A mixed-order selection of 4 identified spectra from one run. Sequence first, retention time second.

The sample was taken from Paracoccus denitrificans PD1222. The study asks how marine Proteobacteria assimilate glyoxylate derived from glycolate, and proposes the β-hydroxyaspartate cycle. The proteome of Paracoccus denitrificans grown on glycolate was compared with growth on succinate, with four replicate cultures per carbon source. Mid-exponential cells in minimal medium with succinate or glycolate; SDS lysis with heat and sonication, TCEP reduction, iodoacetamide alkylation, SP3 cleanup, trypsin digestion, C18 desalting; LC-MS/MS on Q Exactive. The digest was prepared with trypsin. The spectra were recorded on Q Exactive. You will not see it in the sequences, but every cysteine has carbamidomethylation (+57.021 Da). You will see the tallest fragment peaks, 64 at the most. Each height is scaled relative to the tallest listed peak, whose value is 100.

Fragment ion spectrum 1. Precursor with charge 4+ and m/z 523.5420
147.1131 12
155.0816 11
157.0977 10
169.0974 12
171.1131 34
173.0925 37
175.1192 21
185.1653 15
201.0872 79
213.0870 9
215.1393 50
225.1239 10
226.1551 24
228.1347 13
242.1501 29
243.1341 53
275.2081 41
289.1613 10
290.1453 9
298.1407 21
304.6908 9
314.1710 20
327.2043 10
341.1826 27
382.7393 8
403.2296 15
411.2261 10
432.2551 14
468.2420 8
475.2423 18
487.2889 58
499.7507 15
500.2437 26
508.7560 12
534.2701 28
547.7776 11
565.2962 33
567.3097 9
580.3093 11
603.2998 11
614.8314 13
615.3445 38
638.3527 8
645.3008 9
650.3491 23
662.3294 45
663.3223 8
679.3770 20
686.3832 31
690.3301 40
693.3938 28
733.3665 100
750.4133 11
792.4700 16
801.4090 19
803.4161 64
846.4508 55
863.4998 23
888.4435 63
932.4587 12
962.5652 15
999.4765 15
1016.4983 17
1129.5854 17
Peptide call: PKPAELGVAVLQSDAGAPDKK - 0.99
Peak assignments:
147.1131 12 y1
155.0816 11 unknown
157.0977 10 unknown
169.0974 12 unknown
171.1131 34 unknown
173.0925 37 unknown
175.1192 21 unknown
185.1653 15 unknown
201.0872 79 unknown
213.0870 9 unknown
215.1393 50 unknown
225.1239 10 unknown
226.1551 24 b2
228.1347 13 GVA internal
242.1501 29 unknown
243.1341 53 unknown
275.2081 41 y2
289.1613 10 unknown
290.1453 9 unknown
298.1407 21 PAE internal
304.6908 9 unknown
314.1710 20 AEL internal
327.2043 10 GVAV internal
341.1826 27 PDK internal
382.7393 8 unknown
403.2296 15 unknown
411.2261 10 PAEL internal
432.2551 14 b9²⁺
468.2420 8 unknown
475.2423 18 unknown
487.2889 58 y4
499.7507 15 y10-H2O²⁺
500.2437 26 y10-NH3²⁺
508.7560 12 y10²⁺
534.2701 28 unknown
547.7776 11 unknown
565.2962 33 y11²⁺
567.3097 9 unknown
580.3093 11 unknown
603.2998 11 unknown
614.8314 13 y12²⁺
615.3445 38 y6
638.3527 8 unknown
645.3008 9 unknown
650.3491 23 y13²⁺
662.3294 45 unknown
663.3223 8 unknown
679.3770 20 unknown
686.3832 31 y7
690.3301 40 unknown
693.3938 28 b7
733.3665 100 unknown
750.4133 11 unknown
792.4700 16 b8
801.4090 19 y8
803.4161 64 unknown
846.4508 55 unknown
863.4998 23 b9
888.4435 63 y9
932.4587 12 unknown
962.5652 15 b10
999.4765 15 y10-NH3
1016.4983 17 y10
1129.5854 17 y11
Retention time: 52.2 min

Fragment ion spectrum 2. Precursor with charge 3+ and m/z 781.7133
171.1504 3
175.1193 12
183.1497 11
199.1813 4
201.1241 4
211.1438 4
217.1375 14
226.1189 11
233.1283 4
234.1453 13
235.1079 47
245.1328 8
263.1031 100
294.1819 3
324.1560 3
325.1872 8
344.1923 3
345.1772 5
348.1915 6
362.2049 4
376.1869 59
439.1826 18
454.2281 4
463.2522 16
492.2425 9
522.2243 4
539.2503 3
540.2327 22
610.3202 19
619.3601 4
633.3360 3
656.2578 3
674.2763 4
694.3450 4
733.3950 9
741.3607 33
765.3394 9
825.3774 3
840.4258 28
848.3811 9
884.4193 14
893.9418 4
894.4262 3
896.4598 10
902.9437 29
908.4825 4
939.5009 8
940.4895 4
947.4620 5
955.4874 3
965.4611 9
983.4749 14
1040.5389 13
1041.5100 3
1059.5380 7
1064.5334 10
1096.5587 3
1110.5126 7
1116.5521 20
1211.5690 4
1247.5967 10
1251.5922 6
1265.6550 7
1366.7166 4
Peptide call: DFIYPPEDTPQTVVMFTQSK - 0.99
Peak assignments:
171.1504 3 unknown
175.1193 12 unknown
183.1497 11 unknown
199.1813 4 unknown
201.1241 4 TV internal
211.1438 4 unknown
217.1375 14 unknown
226.1189 11 PQ internal
233.1283 4 unknown
234.1453 13 y2
235.1079 47 a2
245.1328 8 unknown
263.1031 100 b2
294.1819 3 unknown
324.1560 3 PPE internal
325.1872 8 unknown
344.1923 3 y3-H2O
345.1772 5 y3-NH3
348.1915 6 a3
362.2049 4 y3
376.1869 59 b3
439.1826 18 PPED internal
454.2281 4 unknown
463.2522 16 y4
492.2425 9 unknown
522.2243 4 unknown
539.2503 3 b4
540.2327 22 PPEDT internal
610.3202 19 y5
619.3601 4 unknown
633.3360 3 y11²⁺
656.2578 3 unknown
674.2763 4 unknown
694.3450 4 y18³⁺
733.3950 9 unknown
741.3607 33 y6
765.3394 9 unknown
825.3774 3 unknown
840.4258 28 y7
848.3811 9 unknown
884.4193 14 unknown
893.9418 4 y16-H2O²⁺
894.4262 3 y16-NH3²⁺
896.4598 10 unknown
902.9437 29 y16²⁺
908.4825 4 unknown
939.5009 8 y8
940.4895 4 unknown
947.4620 5 unknown
955.4874 3 unknown
965.4611 9 unknown
983.4749 14 unknown
1040.5389 13 y9
1041.5100 3 unknown
1059.5380 7 unknown
1064.5334 10 unknown
1096.5587 3 unknown
1110.5126 7 unknown
1116.5521 20 unknown
1211.5690 4 unknown
1247.5967 10 unknown
1251.5922 6 unknown
1265.6550 7 y11
1366.7166 4 y12
Retention time: 103.1 min

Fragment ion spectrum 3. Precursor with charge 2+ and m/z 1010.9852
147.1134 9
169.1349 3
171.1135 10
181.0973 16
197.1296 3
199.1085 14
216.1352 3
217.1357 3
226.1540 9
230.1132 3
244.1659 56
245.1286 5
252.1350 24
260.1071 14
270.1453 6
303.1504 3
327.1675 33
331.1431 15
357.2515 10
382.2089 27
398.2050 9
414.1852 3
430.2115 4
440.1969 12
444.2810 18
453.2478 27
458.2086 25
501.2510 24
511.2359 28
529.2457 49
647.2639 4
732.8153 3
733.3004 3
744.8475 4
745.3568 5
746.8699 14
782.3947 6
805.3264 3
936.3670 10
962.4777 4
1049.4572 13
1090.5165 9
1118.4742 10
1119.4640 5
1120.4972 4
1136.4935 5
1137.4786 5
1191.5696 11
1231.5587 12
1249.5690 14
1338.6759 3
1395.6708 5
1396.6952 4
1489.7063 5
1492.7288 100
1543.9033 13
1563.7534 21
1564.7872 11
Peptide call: PTAGMAPGFTQCNMISLPK - 0.99
Peak assignments:
147.1134 9 y1
169.1349 3 unknown
171.1135 10 a2
181.0973 16 b2-H2O
197.1296 3 unknown
199.1085 14 b2
216.1352 3 unknown
217.1357 3 unknown
226.1540 9 y2-H2O
230.1132 3 TQ internal
244.1659 56 y2
245.1286 5 unknown
252.1350 24 b3-H2O
260.1071 14 AGM internal
270.1453 6 b3
303.1504 3 unknown
327.1675 33 b4
331.1431 15 AGMA internal
357.2515 10 y3
382.2089 27 unknown
398.2050 9 unknown
414.1852 3 unknown
430.2115 4 a5
440.1969 12 b5-H2O
444.2810 18 y4
453.2478 27 unknown
458.2086 25 b5
501.2510 24 a6
511.2359 28 b6-H2O
529.2457 49 b6
647.2639 4 unknown
732.8153 3 unknown
733.3004 3 unknown
744.8475 4 unknown
745.3568 5 unknown
746.8699 14 y13²⁺
782.3947 6 y14²⁺
805.3264 3 unknown
936.3670 10 unknown
962.4777 4 y8
1049.4572 13 unknown
1090.5165 9 unknown
1118.4742 10 unknown
1119.4640 5 unknown
1120.4972 4 unknown
1136.4935 5 unknown
1137.4786 5 unknown
1191.5696 11 unknown
1231.5587 12 unknown
1249.5690 14 unknown
1338.6759 3 y11
1395.6708 5 y12
1396.6952 4 unknown
1489.7063 5 unknown
1492.7288 100 y13
1543.9033 13 unknown
1563.7534 21 y14
1564.7872 11 unknown
Retention time: 85.2 min

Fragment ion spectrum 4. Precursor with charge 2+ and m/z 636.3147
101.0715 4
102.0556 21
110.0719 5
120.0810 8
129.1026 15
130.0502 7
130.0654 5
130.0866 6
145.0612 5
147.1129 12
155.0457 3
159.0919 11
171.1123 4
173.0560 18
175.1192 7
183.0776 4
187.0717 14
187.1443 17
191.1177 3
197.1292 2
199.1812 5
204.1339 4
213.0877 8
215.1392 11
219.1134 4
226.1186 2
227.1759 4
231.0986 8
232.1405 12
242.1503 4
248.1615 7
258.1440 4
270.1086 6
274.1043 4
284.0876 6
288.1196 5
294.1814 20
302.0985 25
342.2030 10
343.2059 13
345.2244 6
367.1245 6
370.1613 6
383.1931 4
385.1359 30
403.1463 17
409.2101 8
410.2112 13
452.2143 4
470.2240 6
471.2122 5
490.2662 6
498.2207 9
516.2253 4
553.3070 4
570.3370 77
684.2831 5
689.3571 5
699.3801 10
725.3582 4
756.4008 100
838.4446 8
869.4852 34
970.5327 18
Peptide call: DGETLGEPQLGR - 0.99
Peak assignments:
101.0715 4 immonium Q
102.0556 21 immonium E
110.0719 5 unknown
120.0810 8 unknown
129.1026 15 unknown
130.0502 7 unknown
130.0654 5 unknown
130.0866 6 unknown
145.0612 5 a2
147.1129 12 unknown
155.0457 3 b2-H2O
159.0919 11 unknown
171.1123 4 LG internal
173.0560 18 b2
175.1192 7 y1
183.0776 4 unknown
187.0717 14 GE internal
187.1443 17 TL-CO internal
191.1177 3 unknown
197.1292 2 TL-H2O internal
199.1812 5 unknown
204.1339 4 unknown
213.0877 8 ET-H2O internal
215.1392 11 TL internal
219.1134 4 unknown
226.1186 2 PQ internal
227.1759 4 unknown
231.0986 8 ET internal
232.1405 12 y2
242.1503 4 QL internal
248.1615 7 unknown
258.1440 4 unknown
270.1086 6 GET-H2O internal
274.1043 4 a3
284.0876 6 b3-H2O
288.1196 5 GET internal
294.1814 20 unknown
302.0985 25 b3
342.2030 10 unknown
343.2059 13 unknown
345.2244 6 y3
367.1245 6 unknown
370.1613 6 unknown
383.1931 4 unknown
385.1359 30 b4-H2O
403.1463 17 b4
409.2101 8 unknown
410.2112 13 unknown
452.2143 4 unknown
470.2240 6 unknown
471.2122 5 unknown
490.2662 6 unknown
498.2207 9 b5-H2O
516.2253 4 b5
553.3070 4 y5-NH3
570.3370 77 y5
684.2831 5 b7-H2O
689.3571 5 unknown
699.3801 10 y6
725.3582 4 unknown
756.4008 100 y7
838.4446 8 unknown
869.4852 34 y8
970.5327 18 y9
Retention time: 39.5 min